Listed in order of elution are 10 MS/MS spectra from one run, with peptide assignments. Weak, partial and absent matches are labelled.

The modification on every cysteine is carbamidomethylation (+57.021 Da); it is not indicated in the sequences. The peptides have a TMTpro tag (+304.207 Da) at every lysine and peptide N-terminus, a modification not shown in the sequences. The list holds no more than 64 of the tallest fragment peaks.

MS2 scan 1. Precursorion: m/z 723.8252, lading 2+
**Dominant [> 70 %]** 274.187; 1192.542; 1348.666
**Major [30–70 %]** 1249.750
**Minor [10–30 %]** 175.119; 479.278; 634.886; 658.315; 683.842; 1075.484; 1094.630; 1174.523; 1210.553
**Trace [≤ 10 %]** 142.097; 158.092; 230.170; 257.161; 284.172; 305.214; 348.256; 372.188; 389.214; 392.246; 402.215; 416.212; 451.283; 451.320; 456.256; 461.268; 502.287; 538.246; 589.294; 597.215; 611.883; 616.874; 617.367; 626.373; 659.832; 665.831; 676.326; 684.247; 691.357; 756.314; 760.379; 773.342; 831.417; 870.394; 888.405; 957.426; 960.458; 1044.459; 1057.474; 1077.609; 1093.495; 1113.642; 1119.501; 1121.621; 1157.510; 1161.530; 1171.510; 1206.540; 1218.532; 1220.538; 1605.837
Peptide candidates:
* SSPDS(+79.97)AEDVR | 99%
Ions assigned: 274.19 y2, 1075.48 b8-H3PO4, 175.12 y1, 658.32 y6-H3PO4, 479.28 b2, 392.25 b1, 870.39 y8-H3PO4, 691.36 b4, 389.21 y3, 589.29 y5, 760.38 b5-H3PO4, 960.46 b7-H3PO4, 305.21 intact tag, 957.43 y9-H3PO4, 257.16 y2-NH3, 461.27 b2-H2O, 831.42 b6-H3PO4, 451.28 a2, 158.09 y1-NH3, 372.19 y3-NH3, 773.34 y7-H3PO4

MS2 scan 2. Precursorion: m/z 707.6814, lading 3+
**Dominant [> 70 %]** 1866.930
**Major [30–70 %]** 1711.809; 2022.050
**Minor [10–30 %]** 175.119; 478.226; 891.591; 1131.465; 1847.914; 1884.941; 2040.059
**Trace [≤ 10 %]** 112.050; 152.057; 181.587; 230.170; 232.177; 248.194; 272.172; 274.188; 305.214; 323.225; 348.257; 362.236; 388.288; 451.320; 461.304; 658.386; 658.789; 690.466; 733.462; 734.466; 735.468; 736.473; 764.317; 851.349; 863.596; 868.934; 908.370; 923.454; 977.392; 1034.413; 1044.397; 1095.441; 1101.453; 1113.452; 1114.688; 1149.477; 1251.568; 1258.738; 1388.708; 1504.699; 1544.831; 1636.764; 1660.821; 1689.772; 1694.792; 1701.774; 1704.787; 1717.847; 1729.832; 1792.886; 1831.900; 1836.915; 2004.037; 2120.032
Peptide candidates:
* GPKPGS(+79.97)GSGGGDSSER at M+1 | 99%
Ions assigned: 1131.47 y13-H3PO4, 478.23 y4, 891.59 b3, 175.12 y1, 908.37 y10, 1660.82 y15-H3PO4, 305.21 intact tag, 362.24 b1, 1114.69 b6-H3PO4, 1544.83 b12-H3PO4, 977.39 y11-H3PO4, 863.60 a3, 2120.03 precursor, 764.32 y8, 1034.41 y12-H3PO4, 658.39 b9-H3PO4++, 851.35 y9, 1729.83 b13, 1258.74 b8-H3PO4

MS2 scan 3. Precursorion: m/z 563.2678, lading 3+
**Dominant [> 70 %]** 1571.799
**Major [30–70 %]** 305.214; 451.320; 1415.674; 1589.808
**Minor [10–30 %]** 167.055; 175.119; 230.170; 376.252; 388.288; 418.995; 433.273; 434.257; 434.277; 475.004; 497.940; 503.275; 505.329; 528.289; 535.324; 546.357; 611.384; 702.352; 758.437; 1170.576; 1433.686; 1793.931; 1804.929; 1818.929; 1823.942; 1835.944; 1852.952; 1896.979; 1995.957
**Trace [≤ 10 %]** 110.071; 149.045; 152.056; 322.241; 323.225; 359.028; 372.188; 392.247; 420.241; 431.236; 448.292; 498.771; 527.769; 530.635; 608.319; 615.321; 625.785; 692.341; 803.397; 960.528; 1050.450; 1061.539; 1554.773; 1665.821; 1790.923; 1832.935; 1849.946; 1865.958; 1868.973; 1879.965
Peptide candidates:
* SLDS(+79.97)PTSSPGAGAR at M+1 | 85%
Ions assigned: 305.21 intact tag, 528.29 y6, 175.12 y1, 505.33 b2, 702.35 y8, 392.25 b1, 615.32 y7, 1061.54 b8-H3PO4, 803.40 y9, 431.24 y5

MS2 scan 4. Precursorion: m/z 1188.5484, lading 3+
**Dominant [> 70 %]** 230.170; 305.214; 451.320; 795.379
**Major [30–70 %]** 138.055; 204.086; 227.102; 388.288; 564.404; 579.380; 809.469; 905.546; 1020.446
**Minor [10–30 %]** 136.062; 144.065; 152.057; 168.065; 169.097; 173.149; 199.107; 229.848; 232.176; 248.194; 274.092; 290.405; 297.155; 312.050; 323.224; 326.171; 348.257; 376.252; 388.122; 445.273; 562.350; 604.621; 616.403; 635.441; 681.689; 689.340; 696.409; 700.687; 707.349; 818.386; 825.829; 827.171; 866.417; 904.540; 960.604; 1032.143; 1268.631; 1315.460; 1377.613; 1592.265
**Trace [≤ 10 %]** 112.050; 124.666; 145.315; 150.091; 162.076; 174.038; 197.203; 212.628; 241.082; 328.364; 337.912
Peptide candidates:
* AS(+79.97)EDESDLEDEEEKSQEDTEQK at M+1 | 75%
* ASEDES(+79.97)DLEDEEEKSQEDTEQK at M+1 | 15%
Ions assigned, taking the likeliest candidate: 451.32 y1, 305.21 intact tag, 1020.45 b7-H3PO4, 579.38 y2, 809.47 y4, 376.25 b1, 445.27 b2-H3PO4, 689.34 b4-H3PO4, 348.26 a1, 1268.63 y8, 818.39 b5-H3PO4, 562.35 y2-NH3

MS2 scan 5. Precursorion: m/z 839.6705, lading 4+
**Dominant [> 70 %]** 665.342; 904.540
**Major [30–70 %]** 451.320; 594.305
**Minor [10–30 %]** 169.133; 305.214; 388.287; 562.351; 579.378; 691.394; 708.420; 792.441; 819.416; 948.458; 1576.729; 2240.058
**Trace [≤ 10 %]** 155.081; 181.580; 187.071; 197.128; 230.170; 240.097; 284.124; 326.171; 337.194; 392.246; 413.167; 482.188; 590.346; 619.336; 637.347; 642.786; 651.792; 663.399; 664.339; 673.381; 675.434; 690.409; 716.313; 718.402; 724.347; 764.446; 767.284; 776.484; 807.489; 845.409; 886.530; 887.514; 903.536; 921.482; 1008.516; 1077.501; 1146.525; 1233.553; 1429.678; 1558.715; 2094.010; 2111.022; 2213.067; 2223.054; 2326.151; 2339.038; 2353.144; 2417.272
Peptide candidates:
* SSDAPGEES(+79.97)SSETEKEIPVEQK | 55%
* SSDAPGEESS(+79.97)SETEKEIPVEQK | 25%
* SSDAPGEESSS(+79.97)ETEKEIPVEQK | 10%
* SSDAPGEESSSET(+79.97)EKEIPVEQK | 10%
Ions assigned, taking the likeliest candidate: 904.54 y5, 665.34 b4, 594.31 b3, 451.32 y1, 708.42 y3, 948.46 b7, 562.35 y2-NH3, 579.38 y2, 792.44 int ETEK, 305.21 intact tag, 169.13 int PV-CO, 819.42 b6, 691.39 y3-NH3, 284.12 int DAP, 197.13 int PV, 1077.50 b8, 1233.55 b10-H3PO4, 2339.04 b16, 807.49 y4, 326.17 int PVE, 690.41 y3-H2O, 413.17 int PGEE, 637.35 a4, 663.40 int TEK, 1146.53 b9-H3PO4, 392.25 b1, 155.08 int PG, 886.53 y5-H2O, 675.43 int KEI, 887.51 y5-NH3, 187.07 int DA

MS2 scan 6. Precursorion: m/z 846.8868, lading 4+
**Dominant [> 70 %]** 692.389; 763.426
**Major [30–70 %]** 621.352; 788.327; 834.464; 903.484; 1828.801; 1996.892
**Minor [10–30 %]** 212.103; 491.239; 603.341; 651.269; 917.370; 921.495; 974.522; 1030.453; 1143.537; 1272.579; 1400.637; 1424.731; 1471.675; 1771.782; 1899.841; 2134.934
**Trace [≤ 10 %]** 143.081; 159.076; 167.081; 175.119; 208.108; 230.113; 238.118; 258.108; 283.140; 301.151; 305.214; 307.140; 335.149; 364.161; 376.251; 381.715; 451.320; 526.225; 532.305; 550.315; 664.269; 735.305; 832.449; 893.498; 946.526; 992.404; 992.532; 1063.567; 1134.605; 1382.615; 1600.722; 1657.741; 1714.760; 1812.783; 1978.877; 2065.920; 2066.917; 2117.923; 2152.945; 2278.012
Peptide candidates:
* ASSAAAASAAASS(+79.97)PAGGGGEAQELLEHCGVCR | 90%
* ASSAAAASAAAS(+79.97)SPAGGGGEAQELLEHCGVCR | 10%
Ions assigned, taking the likeliest candidate: 692.39 b5, 763.43 b6, 903.48 b8-H2O, 621.35 b4, 1996.89 y19, 834.46 b7, 1828.80 y17, 788.33 y6, 1030.45 y8, 917.37 y7, 974.52 b9-H2O, 1143.54 y9, 1272.58 y10, 651.27 y5, 921.50 b8, 1471.68 y12, 212.10 int SAA-H2O, 491.24 y4, 1400.64 y11, 603.34 b4-H2O, 1899.84 y18, 1771.78 y16, 2152.95 y21-H3PO4, 2066.92 y20-H3PO4 13C, 550.32 b3, 1063.57 b10, 1657.74 y14, 1714.76 y15, 1978.88 y19-H2O, 175.12 y1, 230.11 int SAA, 992.53 b9, 159.08 int SA, 283.14 int PAGG, 335.15 y2, 2065.92 y20-H3PO4, 143.08 int AA, 1134.61 b11, 376.25 b1, 305.21 intact tag, 532.31 b3-H2O, 301.15 int SAAA, 258.11 int QE, 893.50 a8, 1600.72 y13

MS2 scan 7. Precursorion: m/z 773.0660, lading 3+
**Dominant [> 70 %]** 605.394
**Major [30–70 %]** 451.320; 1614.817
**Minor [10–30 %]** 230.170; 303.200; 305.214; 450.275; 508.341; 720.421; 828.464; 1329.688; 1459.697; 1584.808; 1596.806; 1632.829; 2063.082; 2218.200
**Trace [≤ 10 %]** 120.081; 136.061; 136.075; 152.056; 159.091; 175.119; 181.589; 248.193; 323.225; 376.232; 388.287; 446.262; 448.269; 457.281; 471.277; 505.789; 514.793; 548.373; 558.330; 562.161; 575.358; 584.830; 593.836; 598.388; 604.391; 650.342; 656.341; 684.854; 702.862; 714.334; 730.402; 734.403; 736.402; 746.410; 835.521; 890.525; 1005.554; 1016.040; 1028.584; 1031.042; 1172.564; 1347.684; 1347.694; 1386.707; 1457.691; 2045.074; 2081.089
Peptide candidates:
* NRPSS(+79.97)ISWDGLDPGK | 70%
* NRPS(+79.97)SISWDGLDPGK | 25%
Ions assigned, taking the likeliest candidate: 605.39 y3, 1614.82 b12-H3PO4, 451.32 y1, 1329.69 b9-H3PO4, 828.46 b5-H3PO4, 508.34 y2, 720.42 y4, 303.20 y3++, 305.21 intact tag, 1386.71 b10-H3PO4, 575.36 b2, 890.53 y6, 471.28 b6-H3PO4++, 159.09 imm(W), 1005.55 y7, 714.33 b9++, 558.33 b2-NH3, 514.79 b7-H3PO4++, 1028.58 b7-H3PO4

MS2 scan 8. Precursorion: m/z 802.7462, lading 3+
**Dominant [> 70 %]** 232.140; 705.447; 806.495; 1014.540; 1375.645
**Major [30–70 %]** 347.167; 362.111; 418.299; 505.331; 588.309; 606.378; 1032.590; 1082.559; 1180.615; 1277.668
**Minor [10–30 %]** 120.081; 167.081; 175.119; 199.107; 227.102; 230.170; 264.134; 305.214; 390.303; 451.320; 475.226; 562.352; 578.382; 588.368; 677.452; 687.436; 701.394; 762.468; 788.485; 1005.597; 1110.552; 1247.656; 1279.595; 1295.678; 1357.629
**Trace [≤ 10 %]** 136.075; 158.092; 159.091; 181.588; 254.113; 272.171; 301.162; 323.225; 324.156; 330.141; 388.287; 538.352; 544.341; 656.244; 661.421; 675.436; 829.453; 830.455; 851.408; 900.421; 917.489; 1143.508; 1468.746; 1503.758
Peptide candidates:
* LSTVTPEPPS(+79.97)PSQLLQN(+0.98)GR | 80%
Ions assigned: 806.50 b5, 705.45 b4, 232.14 y2, 606.38 b3, 1032.59 b7, 1082.56 y10-H3PO4, 418.30 b1, 347.17 y3, 505.33 b2, 362.11 int PPS(+79.97), 588.31 y5, 588.37 b3-H2O, 788.49 b5-H2O, 687.44 b4-H2O, 701.39 y6, 475.23 y4, 305.21 intact tag, 199.11 int TP, 677.45 a4, 390.30 a1, 175.12 y1, 227.10 int PE, 578.38 a3, 324.16 int PEP, 829.45 y7, 330.14 y3-NH3, 158.09 y1-NH3

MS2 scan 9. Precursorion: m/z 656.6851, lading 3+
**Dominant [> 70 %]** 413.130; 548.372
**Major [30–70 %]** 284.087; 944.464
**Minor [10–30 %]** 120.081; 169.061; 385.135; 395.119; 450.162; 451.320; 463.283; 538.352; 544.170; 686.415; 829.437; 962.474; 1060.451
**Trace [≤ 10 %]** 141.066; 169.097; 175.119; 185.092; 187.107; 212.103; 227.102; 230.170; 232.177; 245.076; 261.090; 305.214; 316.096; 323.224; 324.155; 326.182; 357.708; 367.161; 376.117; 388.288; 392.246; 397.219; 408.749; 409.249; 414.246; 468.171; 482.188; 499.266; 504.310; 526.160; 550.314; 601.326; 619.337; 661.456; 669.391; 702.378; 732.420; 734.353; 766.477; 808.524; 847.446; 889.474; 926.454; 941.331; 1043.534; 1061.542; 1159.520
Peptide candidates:
* SASS(+79.97)LDDVFLPK at M+1 | 95%
Ions assigned: 548.37 y2, 451.32 y1, 1060.45 b7, 962.47 b7-H3PO4, 120.08 imm(F), 463.28 b2, 619.34 b4-H3PO4, 305.21 intact tag, 1061.54 b8-H3PO4, 732.42 b5-H3PO4, 392.25 b1, 661.46 y3, 550.31 b3, 808.52 y4, 1159.52 b8, 847.45 b6-H3PO4

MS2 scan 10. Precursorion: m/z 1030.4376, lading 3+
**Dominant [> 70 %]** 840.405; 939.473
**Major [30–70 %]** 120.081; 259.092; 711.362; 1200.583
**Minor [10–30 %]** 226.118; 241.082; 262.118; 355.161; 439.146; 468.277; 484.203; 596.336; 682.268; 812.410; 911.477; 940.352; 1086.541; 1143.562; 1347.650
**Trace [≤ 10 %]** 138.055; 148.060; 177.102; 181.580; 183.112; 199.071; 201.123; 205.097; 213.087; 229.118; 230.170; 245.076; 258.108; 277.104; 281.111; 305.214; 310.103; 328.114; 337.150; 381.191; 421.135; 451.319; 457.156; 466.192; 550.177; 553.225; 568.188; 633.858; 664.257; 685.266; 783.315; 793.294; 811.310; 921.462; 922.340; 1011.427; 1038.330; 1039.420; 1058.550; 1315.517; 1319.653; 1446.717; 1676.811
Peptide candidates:
* YQDEVFGGFVTEPQEES(+79.97)EEEVEE | 98%
Ions assigned: 840.41 b4, 939.47 b5, 120.08 imm(F), 259.09 y2-H2O, 711.36 b3, 1200.58 b8, 1086.54 b6, 468.28 b1, 1143.56 b7, 226.12 int PQ, 355.16 int EPQ, 1347.65 b9, 596.34 b2, 484.20 int EPQE, 262.12 int FGG, 911.48 a5, 812.41 a4, 305.21 intact tag, 201.12 int VT, 229.12 int EV, 205.10 int FG, 921.46 b5-H2O, 1319.65 a9, 277.10 y2, 148.06 y1, 337.15 int EPQ-H2O, 183.11 int VT-H2O, 177.10 int FG-CO, 1446.72 b10, 245.08 int DE, 1058.55 a6, 1676.81 b12, 1315.52 y11-H3PO4, 258.11 int QE

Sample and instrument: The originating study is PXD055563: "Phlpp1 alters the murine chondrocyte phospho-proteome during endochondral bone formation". Organism: Mus musculus. Conditions of this sample: material: chondrocytes; extract: phosphopeptide enriched (Fe-NTA); fraction: 10. Protease for the digest: trypsin. What were the spectra measured on? Orbitrap Fusion Lumos.